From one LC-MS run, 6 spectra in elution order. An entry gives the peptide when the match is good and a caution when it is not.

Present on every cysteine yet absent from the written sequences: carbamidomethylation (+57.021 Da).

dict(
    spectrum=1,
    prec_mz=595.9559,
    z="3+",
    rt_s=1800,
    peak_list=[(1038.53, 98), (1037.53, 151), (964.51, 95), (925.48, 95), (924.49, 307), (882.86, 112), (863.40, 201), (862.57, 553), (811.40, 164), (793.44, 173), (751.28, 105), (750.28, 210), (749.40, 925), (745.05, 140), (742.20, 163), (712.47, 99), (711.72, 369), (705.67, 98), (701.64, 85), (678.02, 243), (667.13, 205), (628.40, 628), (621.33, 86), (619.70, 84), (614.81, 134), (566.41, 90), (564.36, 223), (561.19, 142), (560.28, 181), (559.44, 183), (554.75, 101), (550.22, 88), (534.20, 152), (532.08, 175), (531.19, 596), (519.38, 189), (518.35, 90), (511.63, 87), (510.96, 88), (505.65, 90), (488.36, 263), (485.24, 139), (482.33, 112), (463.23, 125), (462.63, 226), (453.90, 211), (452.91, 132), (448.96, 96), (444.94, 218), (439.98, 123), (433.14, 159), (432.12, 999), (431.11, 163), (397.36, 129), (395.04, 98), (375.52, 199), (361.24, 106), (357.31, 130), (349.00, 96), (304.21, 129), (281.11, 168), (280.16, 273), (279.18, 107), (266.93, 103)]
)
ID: NGQHDASTLIW[+31.9898]VQER, probability 40%
Peaks accounted for: 304.21 (y2+); 432.12 (y3+); 531.19 (y4+); 749.40 (y5+); 862.57 (y6+); 488.36 (y7++); 811.40 (b8+); 924.49 (b9+); 1037.53 (b10+); 519.38 (b10++); 628.40 (b11++); 678.02 (b12++); 742.20 (b13++); 534.20 (b5-H2O+); 433.14 (y3+ isotope); 532.08 (y4+ isotope); 750.28 (y5+ isotope); 863.40 (y6+ isotope); 925.48 (b9+ isotope); 1038.53 (b10+ isotope)

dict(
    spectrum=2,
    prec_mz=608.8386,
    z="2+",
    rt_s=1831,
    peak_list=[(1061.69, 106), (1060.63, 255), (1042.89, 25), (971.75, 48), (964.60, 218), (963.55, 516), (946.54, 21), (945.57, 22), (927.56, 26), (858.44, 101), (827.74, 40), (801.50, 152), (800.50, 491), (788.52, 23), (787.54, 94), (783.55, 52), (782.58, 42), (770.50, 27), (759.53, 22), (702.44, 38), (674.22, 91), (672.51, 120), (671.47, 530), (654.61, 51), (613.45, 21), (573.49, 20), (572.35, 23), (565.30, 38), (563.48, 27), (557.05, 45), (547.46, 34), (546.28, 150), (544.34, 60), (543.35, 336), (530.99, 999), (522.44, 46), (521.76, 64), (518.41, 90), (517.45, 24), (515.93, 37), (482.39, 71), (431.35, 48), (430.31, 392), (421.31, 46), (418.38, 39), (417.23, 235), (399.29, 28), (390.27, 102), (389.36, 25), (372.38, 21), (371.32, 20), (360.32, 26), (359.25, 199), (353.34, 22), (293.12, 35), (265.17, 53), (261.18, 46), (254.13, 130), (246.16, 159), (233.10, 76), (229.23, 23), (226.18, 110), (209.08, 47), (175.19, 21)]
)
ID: [+27.9949]-KPYEQLAIAR, probability 85% / K[+27.9949]PYEQLAIAR, probability 5%
Peaks accounted for (best match): 175.19 (y1+); 246.16 (y2+); 359.25 (y3+); 430.31 (y4+); 543.35 (y5+); 671.47 (y6+); 800.50 (y7+); 963.55 (y8+); 482.39 (y8++); 1060.63 (y9+); 530.99 (y9++); 254.13 (b2+); 417.23 (b3+); 546.28 (b4+); 674.22 (b5+); 787.54 (b6+); 858.44 (b7+); 229.23 (y2-NH3+); 783.55 (y7-NH3+); 945.57 (y8-H2O+); 399.29 (b3-H2O+); 226.18 (a2+); 389.36 (a3+); 518.41 (a4+); 360.32 (y3+ isotope); 418.38 (b3+ isotope); 431.35 (y4+ isotope); 544.34 (y5+ isotope); 547.46 (b4+ isotope); 672.51 (y6+ isotope); 788.52 (b6+ isotope); 801.50 (y7+ isotope); 964.60 (y8+ isotope); 1061.69 (y9+ isotope)

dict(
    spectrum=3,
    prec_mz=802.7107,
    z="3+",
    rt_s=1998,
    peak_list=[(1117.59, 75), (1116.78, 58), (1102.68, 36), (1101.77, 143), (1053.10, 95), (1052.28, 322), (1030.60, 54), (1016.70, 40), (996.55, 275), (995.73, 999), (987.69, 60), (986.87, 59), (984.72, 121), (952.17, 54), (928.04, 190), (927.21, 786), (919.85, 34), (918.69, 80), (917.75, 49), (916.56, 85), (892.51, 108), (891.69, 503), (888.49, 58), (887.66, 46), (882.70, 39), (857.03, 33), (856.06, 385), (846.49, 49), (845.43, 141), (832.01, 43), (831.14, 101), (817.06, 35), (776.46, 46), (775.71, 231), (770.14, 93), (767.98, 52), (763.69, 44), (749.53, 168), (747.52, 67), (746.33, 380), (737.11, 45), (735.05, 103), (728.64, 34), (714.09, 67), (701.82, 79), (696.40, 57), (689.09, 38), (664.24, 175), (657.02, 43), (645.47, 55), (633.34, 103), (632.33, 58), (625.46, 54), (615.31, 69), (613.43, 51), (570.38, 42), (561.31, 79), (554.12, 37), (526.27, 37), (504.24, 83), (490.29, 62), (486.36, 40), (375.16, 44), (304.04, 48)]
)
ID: GM[+15.9949]VLHAAGQWAESNAVLEEAER, carrying a sodium ion in place of a proton (+21.982 Da) at an undetermined site, probability 90%
Peaks accounted for: 375.16 (y3+); 504.24 (y4+); 633.34 (y5+); 746.33 (y6+); 845.43 (y7+); 916.56 (y8+); 1030.60 (y9+); 1117.59 (y10+); 856.06 (y15++); 891.69 (y16++); 927.21 (y17++); 995.73 (y18++); 664.24 (y18+++); 1101.77 (y20++); 735.05 (y20+++); 625.46 (b6+); 696.40 (b7+); 645.47 (b12++); 831.14 (b16++); 615.31 (y5-H2O+); 1052.28 (y19++ or b20++); 747.52 (y6+ isotope); 846.49 (y7+ isotope); 917.75 (y8+ isotope)

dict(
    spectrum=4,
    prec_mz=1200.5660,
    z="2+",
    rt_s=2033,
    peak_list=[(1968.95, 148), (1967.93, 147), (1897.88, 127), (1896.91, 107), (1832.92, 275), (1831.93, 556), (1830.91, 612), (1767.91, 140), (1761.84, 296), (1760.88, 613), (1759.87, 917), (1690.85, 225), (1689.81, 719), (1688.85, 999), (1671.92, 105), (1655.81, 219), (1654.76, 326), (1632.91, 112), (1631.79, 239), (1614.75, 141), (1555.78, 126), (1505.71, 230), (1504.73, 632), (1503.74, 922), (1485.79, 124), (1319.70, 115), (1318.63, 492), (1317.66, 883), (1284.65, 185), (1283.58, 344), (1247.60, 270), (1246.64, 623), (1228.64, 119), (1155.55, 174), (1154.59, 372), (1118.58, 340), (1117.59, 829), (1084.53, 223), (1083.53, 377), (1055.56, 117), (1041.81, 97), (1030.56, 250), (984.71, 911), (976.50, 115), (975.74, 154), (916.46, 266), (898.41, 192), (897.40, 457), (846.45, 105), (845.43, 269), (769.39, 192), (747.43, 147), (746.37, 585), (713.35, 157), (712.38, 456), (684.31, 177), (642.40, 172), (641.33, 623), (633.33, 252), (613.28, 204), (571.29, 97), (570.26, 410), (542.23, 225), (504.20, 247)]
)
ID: GM[+31.9898]VLHAAGQWAESNAVLEEAER, probability 85%
Peaks accounted for: 504.20 (y4+); 633.33 (y5+); 746.37 (y6+); 845.43 (y7+); 916.46 (y8+); 1030.56 (y9+); 1117.59 (y10+); 1246.64 (y11+); 1317.66 (y12+); 1503.74 (y13+); 1631.79 (y14+); 1688.85 (y15+); 1759.87 (y16+); 1830.91 (y17+); 1967.93 (y18+); 984.71 (y18++); 570.26 (b5+); 641.33 (b6+); 712.38 (b7+); 769.39 (b8+); 897.40 (b9+); 1083.53 (b10+); 1154.59 (b11+); 1283.58 (b12+); 1555.78 (b15+); 1654.76 (b16+); 1767.91 (b17+); 1896.91 (b18+); 1228.64 (y11-H2O+); 1485.79 (y13-H2O+); 1614.75 (y14-NH3+); 542.23 (a5+); 613.28 (a6+); 684.31 (a7+); 1055.56 (a10+); 571.29 (b5+ isotope); 642.40 (b6+ isotope); 713.35 (b7+ isotope); 747.43 (y6+ isotope); 846.45 (y7+ isotope); 898.41 (b9+ isotope); 1084.53 (b10+ isotope); 1118.58 (y10+ isotope); 1155.55 (b11+ isotope); 1247.60 (y11+ isotope); 1284.65 (b12+ isotope); 1318.63 (y12+ isotope); 1504.73 (y13+ isotope); 1632.91 (y14+ isotope); 1655.81 (b16+ isotope); 1689.81 (y15+ isotope); 1760.88 (y16+ isotope); 1831.93 (y17+ isotope); 1897.88 (b18+ isotope); 1968.95 (y18+ isotope)

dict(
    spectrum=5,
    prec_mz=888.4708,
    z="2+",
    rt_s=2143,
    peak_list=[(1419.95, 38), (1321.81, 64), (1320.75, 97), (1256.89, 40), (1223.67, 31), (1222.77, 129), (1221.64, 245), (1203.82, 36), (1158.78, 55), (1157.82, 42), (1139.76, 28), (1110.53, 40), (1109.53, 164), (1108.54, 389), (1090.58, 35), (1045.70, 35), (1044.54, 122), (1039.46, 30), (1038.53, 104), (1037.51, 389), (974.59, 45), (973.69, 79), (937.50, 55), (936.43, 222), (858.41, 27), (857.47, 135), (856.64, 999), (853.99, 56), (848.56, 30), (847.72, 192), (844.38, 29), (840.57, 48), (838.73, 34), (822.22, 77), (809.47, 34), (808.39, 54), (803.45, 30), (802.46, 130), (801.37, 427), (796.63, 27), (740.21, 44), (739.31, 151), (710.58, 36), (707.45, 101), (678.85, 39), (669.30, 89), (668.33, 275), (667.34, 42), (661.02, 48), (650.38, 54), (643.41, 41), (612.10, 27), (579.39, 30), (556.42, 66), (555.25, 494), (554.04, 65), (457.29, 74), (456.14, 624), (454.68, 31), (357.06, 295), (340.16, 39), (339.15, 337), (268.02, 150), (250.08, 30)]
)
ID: none found

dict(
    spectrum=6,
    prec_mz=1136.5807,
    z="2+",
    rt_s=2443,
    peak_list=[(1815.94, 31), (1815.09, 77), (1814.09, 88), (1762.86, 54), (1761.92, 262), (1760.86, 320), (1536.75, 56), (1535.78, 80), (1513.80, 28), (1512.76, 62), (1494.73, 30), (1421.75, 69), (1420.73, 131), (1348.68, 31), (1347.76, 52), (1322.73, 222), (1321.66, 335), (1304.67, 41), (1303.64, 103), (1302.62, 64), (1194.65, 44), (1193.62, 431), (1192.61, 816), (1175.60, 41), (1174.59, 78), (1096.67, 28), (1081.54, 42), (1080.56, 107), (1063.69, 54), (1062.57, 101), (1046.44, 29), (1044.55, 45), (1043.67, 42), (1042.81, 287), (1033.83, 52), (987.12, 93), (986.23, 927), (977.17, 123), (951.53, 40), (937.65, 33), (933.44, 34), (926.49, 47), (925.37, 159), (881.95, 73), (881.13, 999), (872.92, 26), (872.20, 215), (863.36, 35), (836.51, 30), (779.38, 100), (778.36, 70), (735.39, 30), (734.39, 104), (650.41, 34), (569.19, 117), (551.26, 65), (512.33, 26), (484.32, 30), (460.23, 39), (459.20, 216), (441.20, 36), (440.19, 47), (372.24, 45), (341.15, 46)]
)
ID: TSLPLPQDVEPGIFTW[+31.9898]SPQK, probability 90%
Peaks accounted for: 372.24 (y3+); 459.20 (y4+); 778.36 (y6+); 925.37 (y7+); 1192.61 (y10+); 1321.66 (y11+); 1420.73 (y12+); 1535.78 (y13+); 1760.86 (y15+); 881.13 (y15++); 937.65 (y16++); 986.23 (y17++); 1042.81 (y18++); 512.33 (b5+); 951.53 (b9+); 1080.56 (b10+); 1347.76 (b13+); 1494.73 (b14+); 1814.09 (b16+); 1174.59 (y10-H2O+); 1303.64 (y11-H2O+); 872.20 (y15-H2O++); 977.17 (y17-H2O++); 933.44 (b9-H2O+); 1062.57 (b10-H2O+); 484.32 (a5+); 460.23 (y4+ isotope); 926.49 (y7+ isotope); 1081.54 (b10+ isotope); 1193.62 (y10+ isotope); 1322.73 (y11+ isotope); 1348.68 (b13+ isotope); 1421.75 (y12+ isotope); 1536.75 (y13+ isotope); 1761.92 (y15+ isotope); 1815.09 (b16+ isotope)

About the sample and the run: The study identifies the proteins forming slime-secreting nozzle structures in gliding myxobacteria and cyanobacteria. Nozzle-enriched fractions from cell envelopes of Myxococcus xanthus and several filamentous cyanobacteria were purified by density gradients and analysed by mass spectrometry to identify PilQ/GspD family secretins. Experimental condition: organism: Microcoleus autumnalis (Phormidium autumnale); material: cell envelope. Digestion was done with trypsin. Which instrument and fragmentation? LTQ Orbitrap Elite and CID. Low-resolution MS/MS; allow 0.5 m/z on fragment masses.